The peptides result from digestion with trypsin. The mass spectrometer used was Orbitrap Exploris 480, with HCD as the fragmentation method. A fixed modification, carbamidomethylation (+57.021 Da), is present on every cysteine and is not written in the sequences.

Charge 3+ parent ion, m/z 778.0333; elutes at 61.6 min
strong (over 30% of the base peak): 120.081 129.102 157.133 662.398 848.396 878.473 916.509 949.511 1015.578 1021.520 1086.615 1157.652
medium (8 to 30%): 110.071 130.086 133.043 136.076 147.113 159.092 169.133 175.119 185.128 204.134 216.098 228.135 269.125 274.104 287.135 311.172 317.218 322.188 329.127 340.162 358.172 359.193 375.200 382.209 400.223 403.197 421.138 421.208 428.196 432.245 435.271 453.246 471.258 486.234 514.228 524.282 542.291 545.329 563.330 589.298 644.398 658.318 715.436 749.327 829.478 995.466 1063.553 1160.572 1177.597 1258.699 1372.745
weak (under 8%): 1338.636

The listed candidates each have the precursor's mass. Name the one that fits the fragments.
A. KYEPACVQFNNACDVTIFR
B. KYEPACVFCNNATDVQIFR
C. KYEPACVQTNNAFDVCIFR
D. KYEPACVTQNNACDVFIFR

Option: B; peptide: KYEPACVFCNNATDVQIFR. Matched b and y ion counts: 7 for A, 14 for B, 7 for C and 7 for D.

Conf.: very high, 99%
Peak identities:
mz,ion
120.081,F immonium
133.043,C(cam) immonium
136.076,Y immonium
175.119,y1
269.125,int. NAT-H2O
287.135,int. NAT
322.188,y2
329.127,int. PAC
403.197,b3-H2O
421.208,b3
428.196,int. PACV
435.271,y3
563.330,y4
589.298,b5
662.398,y5
749.327,b6
848.396,b7
878.473,y7
949.511,y8
995.466,b8
1063.553,y9
1160.572,y10-NH3
1177.597,y10